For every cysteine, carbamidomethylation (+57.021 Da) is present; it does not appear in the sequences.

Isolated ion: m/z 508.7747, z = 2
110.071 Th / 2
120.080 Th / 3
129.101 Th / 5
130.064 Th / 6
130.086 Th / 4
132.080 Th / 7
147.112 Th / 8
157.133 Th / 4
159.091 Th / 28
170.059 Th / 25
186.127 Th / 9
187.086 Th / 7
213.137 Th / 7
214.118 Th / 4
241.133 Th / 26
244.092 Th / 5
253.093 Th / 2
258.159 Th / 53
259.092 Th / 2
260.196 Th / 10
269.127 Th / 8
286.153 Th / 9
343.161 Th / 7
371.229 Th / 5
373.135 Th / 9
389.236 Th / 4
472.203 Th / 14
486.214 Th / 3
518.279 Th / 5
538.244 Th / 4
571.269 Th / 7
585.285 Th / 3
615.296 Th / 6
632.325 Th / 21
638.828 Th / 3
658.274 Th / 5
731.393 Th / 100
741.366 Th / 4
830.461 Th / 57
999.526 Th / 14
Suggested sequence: WVVNEEIK, near certain
Modified residues: none | Elemental formula: C47H73N11O14 | Calculated mass: 1015.5338 Da | Precursor error: +1.0 ppm | Backbone bonds with an ion: 7 of 7 | Precursor neutral mass: 1015.535 Da | Order not fixed by the main ion series: none
Assignments: 147.11 y1+, 260.20 y2+, 389.24 y3+, 518.28 y4+, 632.33 y5+, 731.39 y6+, 830.46 y7+, 286.15 b2+, 129.10 y1-H2O+, 130.09 y1-NH3+, 371.23 y3-H2O+, 615.30 y5-NH3+, 258.16 a2+, 214.12 int VN, 244.09 int NE, 259.09 int EE, 343.16 int VNE, 373.14 int NEE, 472.20 int VNEE, 486.21 int NEEI, 159.09 immonium W

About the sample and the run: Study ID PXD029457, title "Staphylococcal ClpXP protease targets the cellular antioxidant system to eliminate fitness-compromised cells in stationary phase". The sample originates from Staphylococcus aureus. Digested with trypsin. Acquisition was done on Orbitrap Fusion Lumos.